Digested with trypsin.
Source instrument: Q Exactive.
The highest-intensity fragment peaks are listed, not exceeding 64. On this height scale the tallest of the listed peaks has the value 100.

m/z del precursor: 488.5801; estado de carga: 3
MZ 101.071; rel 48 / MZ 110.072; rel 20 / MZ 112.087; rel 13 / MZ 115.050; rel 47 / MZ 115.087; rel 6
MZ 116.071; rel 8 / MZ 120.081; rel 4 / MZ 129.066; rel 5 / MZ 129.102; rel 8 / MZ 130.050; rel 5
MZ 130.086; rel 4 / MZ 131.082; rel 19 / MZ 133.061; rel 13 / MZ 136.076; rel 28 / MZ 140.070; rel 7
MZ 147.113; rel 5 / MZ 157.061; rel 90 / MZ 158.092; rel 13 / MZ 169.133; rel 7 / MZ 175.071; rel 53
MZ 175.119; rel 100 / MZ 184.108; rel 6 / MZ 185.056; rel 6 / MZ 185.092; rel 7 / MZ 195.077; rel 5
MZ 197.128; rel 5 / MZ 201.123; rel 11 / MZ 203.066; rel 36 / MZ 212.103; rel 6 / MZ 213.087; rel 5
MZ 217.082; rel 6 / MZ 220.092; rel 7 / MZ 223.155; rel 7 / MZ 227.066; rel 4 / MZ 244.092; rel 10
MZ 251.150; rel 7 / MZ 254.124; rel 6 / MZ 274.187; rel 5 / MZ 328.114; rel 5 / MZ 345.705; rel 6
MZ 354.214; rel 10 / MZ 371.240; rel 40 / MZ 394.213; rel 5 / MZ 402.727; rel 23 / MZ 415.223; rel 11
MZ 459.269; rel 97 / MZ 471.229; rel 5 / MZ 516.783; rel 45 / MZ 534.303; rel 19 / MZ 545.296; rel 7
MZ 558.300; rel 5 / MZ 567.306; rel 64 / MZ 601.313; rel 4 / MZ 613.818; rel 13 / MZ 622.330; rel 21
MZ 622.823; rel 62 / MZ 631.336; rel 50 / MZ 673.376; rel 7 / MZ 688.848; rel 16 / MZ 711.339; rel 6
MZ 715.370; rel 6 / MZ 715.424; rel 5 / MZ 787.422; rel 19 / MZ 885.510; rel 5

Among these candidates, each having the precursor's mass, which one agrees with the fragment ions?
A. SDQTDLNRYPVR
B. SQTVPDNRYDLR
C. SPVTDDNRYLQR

Option A.

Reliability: 0.99
Peak assignments:
Q immonium: 101.071
R-NH3 immonium: 112.087
Y immonium: 136.076
y1-NH3: 158.092
int(PV-CO): 169.133
a2: 175.071
y1: 175.119
b2-H2O: 185.056
int(PV): 197.128
b2: 203.066
int(TD): 217.082
int(DQ): 244.092
y2: 274.187
y5²⁺: 345.705
y3-NH3: 354.214
y3: 371.240
y6-NH3²⁺: 394.213
y6²⁺: 402.727
y7²⁺: 459.269
y8²⁺: 516.783
y4: 534.303
y9-H2O²⁺: 558.300
y9²⁺: 567.306
y10-H2O²⁺: 622.330
y10-NH3²⁺: 622.823
y10²⁺: 631.336
y5-NH3: 673.376
y11²⁺: 688.848
y6-NH3: 787.422